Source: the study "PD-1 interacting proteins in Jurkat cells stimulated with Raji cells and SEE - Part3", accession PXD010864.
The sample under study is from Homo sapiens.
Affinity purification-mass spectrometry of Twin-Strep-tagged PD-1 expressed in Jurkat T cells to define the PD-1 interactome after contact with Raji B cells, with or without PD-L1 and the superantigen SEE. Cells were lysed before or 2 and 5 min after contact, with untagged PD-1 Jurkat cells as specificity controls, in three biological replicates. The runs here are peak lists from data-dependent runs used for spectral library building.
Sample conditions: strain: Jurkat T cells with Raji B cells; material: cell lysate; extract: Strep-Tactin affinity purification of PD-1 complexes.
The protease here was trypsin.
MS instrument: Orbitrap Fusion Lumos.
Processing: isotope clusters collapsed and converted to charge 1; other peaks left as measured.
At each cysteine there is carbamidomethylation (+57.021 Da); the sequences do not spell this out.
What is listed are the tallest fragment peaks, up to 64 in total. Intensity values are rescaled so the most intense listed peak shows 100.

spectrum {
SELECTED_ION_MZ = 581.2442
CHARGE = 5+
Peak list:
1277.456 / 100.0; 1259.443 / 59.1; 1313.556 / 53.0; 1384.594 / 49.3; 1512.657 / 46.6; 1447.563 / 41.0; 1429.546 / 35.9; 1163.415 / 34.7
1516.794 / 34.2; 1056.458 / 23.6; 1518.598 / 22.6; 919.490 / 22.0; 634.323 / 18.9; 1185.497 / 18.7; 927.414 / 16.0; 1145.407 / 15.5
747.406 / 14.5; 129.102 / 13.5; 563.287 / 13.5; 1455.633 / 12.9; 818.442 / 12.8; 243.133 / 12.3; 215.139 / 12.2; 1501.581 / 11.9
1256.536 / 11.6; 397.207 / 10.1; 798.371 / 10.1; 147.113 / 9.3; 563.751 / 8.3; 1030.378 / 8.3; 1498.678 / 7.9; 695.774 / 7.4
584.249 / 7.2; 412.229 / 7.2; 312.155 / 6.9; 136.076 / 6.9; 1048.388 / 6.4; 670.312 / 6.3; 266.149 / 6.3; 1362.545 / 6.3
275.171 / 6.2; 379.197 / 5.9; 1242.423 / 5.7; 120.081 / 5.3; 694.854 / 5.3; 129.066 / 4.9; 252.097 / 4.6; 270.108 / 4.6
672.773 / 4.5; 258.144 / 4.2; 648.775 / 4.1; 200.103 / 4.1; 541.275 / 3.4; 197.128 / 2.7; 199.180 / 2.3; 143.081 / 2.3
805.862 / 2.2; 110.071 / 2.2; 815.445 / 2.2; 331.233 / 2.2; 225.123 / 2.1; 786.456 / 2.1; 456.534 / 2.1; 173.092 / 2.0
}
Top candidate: EGPGPEDTVQDNLGAAGAEEEQEEHQK plus a calcium ion in place of two protons (+37.947 Da), site not determined
Estimated confidence: 90%
Source protein: Lymphocyte-specific protein 1 (LSP1, P33241)
Observed mass: 2901.185 Da
Fragment assignments:
147.11	y1
275.17	y2
412.23	y3
541.28	y4
670.31	y5
798.37	y6
927.41	y7
1056.46	y8
1185.50	y9
1256.54	y10
1313.56	y11
1384.59	y12
1455.63	y13
1512.66	y14
1048.39	b10
1163.42	b11
1277.46	b12
1447.56	b14
1518.60	b15
129.10	y1-H2O
258.14	y2-NH3
584.25	y9-H2O²⁺
648.78	y11-NH3²⁺
1030.38	b10-H2O
1145.41	b11-H2O
1259.44	b12-H2O
1429.55	b14-H2O
1501.58	b15-NH3
129.07	int. GA
143.08	int. AA
200.10	int. GAA
110.07	H immonium